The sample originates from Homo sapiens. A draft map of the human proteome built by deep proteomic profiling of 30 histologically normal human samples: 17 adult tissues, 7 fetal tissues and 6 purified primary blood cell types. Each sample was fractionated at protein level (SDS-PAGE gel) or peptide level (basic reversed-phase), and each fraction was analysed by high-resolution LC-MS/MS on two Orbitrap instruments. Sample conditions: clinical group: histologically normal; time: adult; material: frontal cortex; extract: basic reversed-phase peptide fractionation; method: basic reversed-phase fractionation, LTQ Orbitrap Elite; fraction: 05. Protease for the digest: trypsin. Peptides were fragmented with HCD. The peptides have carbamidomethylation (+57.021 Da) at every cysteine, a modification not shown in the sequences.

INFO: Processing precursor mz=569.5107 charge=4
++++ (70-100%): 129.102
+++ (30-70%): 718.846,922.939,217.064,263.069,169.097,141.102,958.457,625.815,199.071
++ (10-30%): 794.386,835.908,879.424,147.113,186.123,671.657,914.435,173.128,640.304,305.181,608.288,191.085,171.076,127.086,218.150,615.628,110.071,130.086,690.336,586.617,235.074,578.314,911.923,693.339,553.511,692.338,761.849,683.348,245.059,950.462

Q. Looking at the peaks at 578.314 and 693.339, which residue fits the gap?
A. Here the gap is 115.025, a match for aspartate (D) with its residue mass of 115.027.

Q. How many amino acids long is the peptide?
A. It has 23 residues.

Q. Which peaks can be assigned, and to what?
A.
imm(H) 110.071
y1-H2O 129.102
y1-NH3 130.086
internal PA-CO 141.102
y1 147.113
internal PA 169.097
b2-CH4SO 199.071
y2 218.150
a2 235.074
b2-H2O 245.059
b2 263.069
y3 305.181
precursor-CH4SO(4+) 553.511
y6 578.314
y18(3+) 586.617
y19(3+) 615.628
y21(3+) 671.657
y7 693.339
y8 794.386
y17(2+) 835.908
y18(2+) 879.424
y19(2+) 922.939
y20(2+) 958.457

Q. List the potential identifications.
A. M(ox)DPASSGEGRPVSGHTDTTASAK 99%

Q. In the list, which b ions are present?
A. b2.

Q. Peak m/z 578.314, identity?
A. It is y6 at m/z 578.314: the last 6 residues (TTASAK), charge 1+.

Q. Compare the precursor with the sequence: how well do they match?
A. Since the calculated m/z is 569.5118, the error works out to -2.0 ppm.

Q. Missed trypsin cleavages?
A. The peptide contains none.